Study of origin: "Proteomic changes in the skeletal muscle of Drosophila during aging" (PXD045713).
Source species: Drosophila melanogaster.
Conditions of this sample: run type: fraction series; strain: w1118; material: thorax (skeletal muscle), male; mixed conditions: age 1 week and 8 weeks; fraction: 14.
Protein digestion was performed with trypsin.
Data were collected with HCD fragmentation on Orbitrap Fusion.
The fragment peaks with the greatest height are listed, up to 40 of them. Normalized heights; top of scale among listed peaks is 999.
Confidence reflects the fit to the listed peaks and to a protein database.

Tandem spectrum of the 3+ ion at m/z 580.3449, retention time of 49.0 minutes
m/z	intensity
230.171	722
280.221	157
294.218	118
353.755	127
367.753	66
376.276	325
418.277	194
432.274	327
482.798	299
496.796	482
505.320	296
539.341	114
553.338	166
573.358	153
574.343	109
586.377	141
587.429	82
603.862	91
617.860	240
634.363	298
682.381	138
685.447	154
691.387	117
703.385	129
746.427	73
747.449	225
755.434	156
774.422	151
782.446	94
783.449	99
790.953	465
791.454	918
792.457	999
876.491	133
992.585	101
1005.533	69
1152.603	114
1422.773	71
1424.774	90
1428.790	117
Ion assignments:
230.17 → whole tag
294.22 → b1++
367.75 → b2++
376.28 → y1+
432.27 → b3++
496.80 → b4++
505.32 → y2+
553.34 → b5++
574.34 → p-H2O+++
587.43 → b1+
617.86 → b6++
634.36 → y3+
682.38 → b7++
747.45 → y4+
876.49 → y5+
992.59 → b4+
1005.53 → y6+
1152.60 → y7+
Proposed peptide: (tmt)-K(tmt)FEELEEK(tmt)
Certainty: very high
Alternatives: none
From protein: Restin homolog (CLIP-190, Q9VJE5) | Protein's organism: Drosophila melanogaster | Precursor neutral mass: 1738.013 Da